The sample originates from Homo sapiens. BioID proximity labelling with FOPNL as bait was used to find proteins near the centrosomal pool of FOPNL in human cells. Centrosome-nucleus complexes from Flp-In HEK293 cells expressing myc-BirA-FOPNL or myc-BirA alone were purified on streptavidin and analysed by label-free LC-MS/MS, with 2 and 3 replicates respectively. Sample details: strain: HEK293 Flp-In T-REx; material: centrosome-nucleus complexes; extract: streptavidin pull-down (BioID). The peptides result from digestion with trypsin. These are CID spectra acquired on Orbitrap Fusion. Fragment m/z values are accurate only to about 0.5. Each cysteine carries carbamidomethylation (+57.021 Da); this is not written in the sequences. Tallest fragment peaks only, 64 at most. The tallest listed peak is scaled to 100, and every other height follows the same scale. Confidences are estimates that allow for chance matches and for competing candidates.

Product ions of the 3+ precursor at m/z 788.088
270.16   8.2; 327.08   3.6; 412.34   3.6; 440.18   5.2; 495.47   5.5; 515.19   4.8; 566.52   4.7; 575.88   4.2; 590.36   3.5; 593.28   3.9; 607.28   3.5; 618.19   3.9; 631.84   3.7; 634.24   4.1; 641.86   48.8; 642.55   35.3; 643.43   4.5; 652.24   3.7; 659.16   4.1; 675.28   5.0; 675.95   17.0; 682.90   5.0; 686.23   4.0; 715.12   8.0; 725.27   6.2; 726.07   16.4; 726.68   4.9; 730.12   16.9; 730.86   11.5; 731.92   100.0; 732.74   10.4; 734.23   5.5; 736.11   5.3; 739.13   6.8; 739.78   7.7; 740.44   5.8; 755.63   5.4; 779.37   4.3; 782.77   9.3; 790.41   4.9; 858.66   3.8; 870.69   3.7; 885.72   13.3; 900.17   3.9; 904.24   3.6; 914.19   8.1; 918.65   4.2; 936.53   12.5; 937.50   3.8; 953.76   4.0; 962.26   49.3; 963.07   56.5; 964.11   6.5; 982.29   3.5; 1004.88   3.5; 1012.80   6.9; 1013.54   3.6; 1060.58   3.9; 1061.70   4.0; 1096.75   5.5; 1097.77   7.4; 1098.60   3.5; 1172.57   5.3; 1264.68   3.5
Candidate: GIPATPGPVNPPPPEVSNPSKPGR [weak, 45%]
Measured neutral mass: 2361.242 Da
Fragment ions:
1264.68	y_12
730.12	y_14++
962.26	y_19++
641.86	y_19+++
1012.80	y_20++
1096.75	y_22++
790.41	b_9